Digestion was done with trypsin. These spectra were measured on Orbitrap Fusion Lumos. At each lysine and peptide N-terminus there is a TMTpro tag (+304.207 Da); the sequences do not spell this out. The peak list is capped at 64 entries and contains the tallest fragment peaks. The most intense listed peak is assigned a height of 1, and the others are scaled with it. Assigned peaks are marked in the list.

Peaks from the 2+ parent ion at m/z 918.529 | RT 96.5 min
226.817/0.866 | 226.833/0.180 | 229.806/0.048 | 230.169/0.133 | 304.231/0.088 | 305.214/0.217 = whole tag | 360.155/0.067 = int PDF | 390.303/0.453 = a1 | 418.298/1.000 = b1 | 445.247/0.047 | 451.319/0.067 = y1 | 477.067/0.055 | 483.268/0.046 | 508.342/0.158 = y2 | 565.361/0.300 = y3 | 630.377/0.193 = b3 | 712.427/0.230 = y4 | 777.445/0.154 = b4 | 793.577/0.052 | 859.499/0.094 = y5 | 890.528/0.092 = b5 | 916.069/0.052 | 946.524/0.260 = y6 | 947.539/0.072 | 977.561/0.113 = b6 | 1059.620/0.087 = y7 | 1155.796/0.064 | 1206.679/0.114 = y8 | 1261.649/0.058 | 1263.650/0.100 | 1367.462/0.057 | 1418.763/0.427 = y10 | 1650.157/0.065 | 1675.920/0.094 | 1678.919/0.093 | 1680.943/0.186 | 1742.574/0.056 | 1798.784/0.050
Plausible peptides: {"LPDFLSFFGGK": "99%"}
Modified residues: only the fixed ones
Elemental formula: C77[13C]14H136N14[15N]4O21
Share of listed intensity explained: 62%
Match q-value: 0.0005